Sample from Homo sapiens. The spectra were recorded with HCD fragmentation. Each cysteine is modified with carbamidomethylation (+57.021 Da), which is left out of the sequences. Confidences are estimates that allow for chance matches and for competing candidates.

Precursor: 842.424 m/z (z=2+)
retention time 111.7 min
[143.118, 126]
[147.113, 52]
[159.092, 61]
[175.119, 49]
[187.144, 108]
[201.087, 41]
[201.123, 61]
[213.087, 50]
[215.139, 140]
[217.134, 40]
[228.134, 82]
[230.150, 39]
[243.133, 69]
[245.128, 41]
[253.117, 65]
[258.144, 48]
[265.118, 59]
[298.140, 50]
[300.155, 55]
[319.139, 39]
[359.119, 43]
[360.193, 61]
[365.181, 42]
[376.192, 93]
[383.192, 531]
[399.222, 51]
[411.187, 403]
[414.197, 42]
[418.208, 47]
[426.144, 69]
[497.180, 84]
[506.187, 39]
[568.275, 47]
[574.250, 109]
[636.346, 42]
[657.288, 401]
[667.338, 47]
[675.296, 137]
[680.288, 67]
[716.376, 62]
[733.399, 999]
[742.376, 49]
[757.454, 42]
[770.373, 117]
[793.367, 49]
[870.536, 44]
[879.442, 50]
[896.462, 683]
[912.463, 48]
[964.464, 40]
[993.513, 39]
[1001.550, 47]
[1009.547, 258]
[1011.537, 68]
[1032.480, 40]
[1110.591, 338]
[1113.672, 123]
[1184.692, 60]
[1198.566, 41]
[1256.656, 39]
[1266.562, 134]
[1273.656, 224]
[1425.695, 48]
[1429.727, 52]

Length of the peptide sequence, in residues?
Residue count: 14.

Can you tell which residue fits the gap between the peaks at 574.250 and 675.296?
It works out to 101.046, which fits threonine (T) (residue mass 101.048).

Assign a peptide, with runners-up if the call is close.
[Gln->pyro-Glu]-QEGIYTLYPFINSR
Probability correct: 0.99

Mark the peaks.
733.399: y6, 896.462: y7, 383.192: a4, 411.187: b4, 657.288: b6-H2O, 1110.591: y9, 1009.547: y8, 1273.656: y10, 215.139: int. TL, 675.296: b6, 770.373: b7-H2O, 574.250: b5, 187.144: int. TL-CO, 376.192: y3, 228.134: int. IN, 716.376: y6-NH3, 265.118: int. YT, 300.155: int. EGI, 879.442: y7-NH3, 213.087: a2, 175.119: y1, 636.346: y5, 245.128: y2-NH3

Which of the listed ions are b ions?
b4, b5 and b6.

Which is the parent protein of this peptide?
RNA cytosine C(5)-methyltransferase NSUN2 (NSUN2, Q08J23), residues 605 to 618.

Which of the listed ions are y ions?
y1, y3, y5, y6, y7, y8, y9 and y10.

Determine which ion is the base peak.
Ion y6 is the peak at m/z 733.399: the last 6 residues (PFINSR), charge 1+.